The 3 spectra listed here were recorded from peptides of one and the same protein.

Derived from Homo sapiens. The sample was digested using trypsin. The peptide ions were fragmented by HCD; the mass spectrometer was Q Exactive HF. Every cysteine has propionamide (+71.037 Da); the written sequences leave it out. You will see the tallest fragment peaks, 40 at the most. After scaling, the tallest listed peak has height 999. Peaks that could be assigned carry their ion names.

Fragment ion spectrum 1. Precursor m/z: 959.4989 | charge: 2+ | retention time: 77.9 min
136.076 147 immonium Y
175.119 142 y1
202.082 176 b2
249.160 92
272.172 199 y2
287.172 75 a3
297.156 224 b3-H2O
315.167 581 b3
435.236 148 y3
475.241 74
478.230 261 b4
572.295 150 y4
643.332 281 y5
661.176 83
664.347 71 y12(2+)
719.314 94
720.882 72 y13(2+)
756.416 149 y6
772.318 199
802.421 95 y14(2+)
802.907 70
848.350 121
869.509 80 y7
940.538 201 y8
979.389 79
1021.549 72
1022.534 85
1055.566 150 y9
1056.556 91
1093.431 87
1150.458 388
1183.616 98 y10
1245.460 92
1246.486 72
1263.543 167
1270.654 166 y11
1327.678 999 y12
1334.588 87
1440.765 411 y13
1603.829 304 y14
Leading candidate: NSIYIGSQDALIAHYPR
Estimated confidence: high

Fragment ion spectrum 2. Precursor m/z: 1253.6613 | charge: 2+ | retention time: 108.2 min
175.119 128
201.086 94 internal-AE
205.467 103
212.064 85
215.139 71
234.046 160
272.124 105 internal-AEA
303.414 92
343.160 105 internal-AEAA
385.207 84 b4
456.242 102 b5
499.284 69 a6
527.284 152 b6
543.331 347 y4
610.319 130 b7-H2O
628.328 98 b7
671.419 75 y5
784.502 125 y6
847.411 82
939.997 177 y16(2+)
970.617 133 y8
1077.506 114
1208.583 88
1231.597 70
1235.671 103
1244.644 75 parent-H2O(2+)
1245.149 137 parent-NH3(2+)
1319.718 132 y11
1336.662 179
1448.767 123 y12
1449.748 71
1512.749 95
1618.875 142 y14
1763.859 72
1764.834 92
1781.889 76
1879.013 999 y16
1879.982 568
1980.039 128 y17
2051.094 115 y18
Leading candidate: ALAEAATPYGIESFDSVLKPLWK
Estimated confidence: high

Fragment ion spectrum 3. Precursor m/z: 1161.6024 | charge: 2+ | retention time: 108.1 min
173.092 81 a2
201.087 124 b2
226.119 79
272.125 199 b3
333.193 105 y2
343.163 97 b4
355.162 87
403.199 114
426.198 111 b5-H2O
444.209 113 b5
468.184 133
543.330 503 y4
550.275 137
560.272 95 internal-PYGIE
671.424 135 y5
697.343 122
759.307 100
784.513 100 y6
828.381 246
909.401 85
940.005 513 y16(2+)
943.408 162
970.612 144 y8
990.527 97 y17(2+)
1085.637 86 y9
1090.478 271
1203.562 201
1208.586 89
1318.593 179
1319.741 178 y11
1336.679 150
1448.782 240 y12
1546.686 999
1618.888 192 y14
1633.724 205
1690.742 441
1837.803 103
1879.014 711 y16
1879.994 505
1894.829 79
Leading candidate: AEAATPYGIESFDSVLKPLWK
Estimated confidence: high

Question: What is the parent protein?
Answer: Splicing factor 3B subunit 1 (SF3B1, O75533).

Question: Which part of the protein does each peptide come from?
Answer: ALAEAATPYGIESFDSVLKPLWK (711-733), AEAATPYGIESFDSVLKPLWK (713-733), NSIYIGSQDALIAHYPR (1270-1286).

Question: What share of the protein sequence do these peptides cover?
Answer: The coverage comes to 40 of 1304 residues, or 3%.